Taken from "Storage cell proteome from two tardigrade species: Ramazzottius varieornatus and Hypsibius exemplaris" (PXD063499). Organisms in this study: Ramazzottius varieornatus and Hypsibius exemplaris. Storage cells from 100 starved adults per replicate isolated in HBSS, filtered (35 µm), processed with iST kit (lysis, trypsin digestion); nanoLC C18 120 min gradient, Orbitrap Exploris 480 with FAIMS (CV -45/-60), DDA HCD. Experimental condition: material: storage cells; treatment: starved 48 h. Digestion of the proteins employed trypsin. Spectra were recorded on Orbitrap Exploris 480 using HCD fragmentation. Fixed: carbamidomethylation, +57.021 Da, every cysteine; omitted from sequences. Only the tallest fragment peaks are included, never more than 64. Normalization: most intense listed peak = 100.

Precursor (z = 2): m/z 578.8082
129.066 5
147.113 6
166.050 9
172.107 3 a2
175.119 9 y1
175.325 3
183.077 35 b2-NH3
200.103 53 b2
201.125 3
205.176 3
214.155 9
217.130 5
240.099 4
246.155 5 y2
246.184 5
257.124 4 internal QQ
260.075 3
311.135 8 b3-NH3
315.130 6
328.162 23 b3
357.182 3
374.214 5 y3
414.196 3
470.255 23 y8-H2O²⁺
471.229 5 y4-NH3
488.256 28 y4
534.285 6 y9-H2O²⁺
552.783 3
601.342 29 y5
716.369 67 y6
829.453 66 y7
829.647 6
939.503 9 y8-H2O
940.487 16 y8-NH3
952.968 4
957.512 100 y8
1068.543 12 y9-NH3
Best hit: AQQIDINQAR - 99%
Intensity explained: 86%
Bond coverage: 8 of 9
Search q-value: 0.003
Species: Ramazzottius varieornatus
Measured neutral mass: 1155.602 Da
Specificity: one end was not made by the enzyme
Order not shown by the fragments: A1-Q2